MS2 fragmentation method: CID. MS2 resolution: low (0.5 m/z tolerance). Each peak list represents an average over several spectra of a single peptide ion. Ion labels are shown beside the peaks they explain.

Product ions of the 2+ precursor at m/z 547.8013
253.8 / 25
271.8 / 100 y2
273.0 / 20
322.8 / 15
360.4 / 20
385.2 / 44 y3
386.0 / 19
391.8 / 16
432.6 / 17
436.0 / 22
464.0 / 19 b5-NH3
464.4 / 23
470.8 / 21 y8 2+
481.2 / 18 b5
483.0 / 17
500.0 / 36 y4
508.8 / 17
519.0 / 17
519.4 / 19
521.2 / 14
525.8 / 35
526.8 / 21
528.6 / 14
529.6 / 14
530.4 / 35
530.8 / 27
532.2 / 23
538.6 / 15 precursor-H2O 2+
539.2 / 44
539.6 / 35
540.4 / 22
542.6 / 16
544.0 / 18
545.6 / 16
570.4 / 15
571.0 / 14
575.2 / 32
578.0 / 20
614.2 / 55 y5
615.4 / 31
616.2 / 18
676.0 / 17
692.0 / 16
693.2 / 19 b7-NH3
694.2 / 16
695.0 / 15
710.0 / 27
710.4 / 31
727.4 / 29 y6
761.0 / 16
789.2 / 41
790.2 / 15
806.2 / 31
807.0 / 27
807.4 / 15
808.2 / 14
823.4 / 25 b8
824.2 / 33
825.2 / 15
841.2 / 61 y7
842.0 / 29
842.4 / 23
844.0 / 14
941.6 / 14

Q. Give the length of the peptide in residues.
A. Its length is 10 residues.

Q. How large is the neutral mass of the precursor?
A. 1093.588 Da, from (m/z − 1.00728) × 2.

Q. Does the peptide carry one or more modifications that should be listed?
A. No modifications to list.

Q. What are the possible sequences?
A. GPVNLNDIPR, probability 99%

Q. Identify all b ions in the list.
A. b5 and b8.